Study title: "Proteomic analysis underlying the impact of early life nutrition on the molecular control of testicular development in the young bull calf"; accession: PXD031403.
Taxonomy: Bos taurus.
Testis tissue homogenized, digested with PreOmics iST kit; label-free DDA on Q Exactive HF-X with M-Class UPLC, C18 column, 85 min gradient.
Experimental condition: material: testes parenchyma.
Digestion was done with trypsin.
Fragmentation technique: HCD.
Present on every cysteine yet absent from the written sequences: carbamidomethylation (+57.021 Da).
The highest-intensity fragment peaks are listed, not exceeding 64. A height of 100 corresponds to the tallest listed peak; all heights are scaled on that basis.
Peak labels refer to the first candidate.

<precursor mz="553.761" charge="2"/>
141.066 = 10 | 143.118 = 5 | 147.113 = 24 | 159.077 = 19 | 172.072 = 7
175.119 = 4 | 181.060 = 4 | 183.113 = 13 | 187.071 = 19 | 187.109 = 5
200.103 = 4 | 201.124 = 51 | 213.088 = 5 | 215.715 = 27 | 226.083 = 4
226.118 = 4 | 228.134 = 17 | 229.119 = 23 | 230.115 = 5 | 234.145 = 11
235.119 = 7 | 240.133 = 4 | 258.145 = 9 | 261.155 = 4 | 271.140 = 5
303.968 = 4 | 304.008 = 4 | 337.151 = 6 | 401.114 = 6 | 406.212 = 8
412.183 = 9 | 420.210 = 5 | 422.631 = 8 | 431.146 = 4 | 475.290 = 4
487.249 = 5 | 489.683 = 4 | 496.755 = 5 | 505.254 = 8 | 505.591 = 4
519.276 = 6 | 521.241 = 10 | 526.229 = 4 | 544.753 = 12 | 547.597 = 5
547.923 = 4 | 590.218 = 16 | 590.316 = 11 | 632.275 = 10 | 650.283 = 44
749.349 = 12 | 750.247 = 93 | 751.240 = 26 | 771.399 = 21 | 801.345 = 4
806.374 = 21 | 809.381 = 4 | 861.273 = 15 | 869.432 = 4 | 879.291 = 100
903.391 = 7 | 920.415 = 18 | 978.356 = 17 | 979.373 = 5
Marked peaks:
  147.113 y1
  234.145 y2
  420.210 y4
  519.276 y5
  590.316 y6
  401.114 b3-NH3
  230.115 a2
  544.753 prec-H2O 2+
Assignment: QECVAVADSK
Reliability: 90%
Modified residues: only the fixed ones | Bond coverage: 5 of 9 | From protein: E3 ubiquitin-protein ligase (DTX3L, E1BH71) | Location: 306-315 | Organism: Bos taurus | Measured neutral mass: 1105.507 Da